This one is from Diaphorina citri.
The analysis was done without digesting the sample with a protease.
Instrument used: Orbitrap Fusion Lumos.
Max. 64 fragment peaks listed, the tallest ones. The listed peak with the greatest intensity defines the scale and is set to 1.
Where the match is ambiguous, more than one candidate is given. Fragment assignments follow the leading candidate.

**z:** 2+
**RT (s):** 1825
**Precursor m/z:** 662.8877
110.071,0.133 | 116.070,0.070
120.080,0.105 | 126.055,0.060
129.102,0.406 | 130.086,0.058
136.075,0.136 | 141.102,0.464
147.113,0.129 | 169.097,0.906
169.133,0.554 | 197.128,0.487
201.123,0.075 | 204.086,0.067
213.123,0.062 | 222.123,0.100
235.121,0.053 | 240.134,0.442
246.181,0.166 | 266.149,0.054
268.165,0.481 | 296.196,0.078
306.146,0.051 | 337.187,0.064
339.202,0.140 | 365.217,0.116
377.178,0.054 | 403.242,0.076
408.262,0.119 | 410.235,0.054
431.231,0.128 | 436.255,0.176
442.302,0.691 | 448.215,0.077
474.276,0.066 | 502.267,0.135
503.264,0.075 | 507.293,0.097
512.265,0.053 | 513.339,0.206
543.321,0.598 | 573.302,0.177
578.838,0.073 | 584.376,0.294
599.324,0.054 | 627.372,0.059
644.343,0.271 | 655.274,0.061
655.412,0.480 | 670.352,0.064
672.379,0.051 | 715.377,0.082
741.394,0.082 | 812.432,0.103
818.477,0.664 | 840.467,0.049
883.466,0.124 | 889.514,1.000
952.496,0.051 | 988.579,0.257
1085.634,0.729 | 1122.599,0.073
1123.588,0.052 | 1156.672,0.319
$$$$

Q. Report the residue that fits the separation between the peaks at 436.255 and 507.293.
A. The gap comes to 71.038. The residue that fits is alanine (A), residue mass 71.037.

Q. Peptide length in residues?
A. 14 amino acid residues.

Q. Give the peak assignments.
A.
889.514 → y9
169.097 → b2
1085.634 → y11
442.302 → y4
818.477 → y8
543.321 → y11 2+
169.133 → internal PV-CO
197.128 → internal PV
268.165 → internal APV
655.412 → y7
141.102 → a2
240.134 → b3
129.102 → y1-H2O
1156.672 → y12
584.376 → y6
988.579 → y10
513.339 → y5
573.302 → internal PVAYAA
436.255 → b5
246.181 → y2
339.202 → internal APVA
136.075 → imm(Y)
502.267 → internal PVAYA
147.113 → y1
431.231 → internal PVAY
883.466 → b10
408.262 → a5
365.217 → internal PAPV
812.432 → b9
222.123 → b3-H2O
507.293 → b6
741.394 → b8
296.196 → internal PVV
578.838 → y12 2+
670.352 → b7
337.187 → b4
130.086 → y1-NH3
266.149 → internal PAP
306.146 → internal AYA

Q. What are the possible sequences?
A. APAPVAYAAAPVVK - 0.99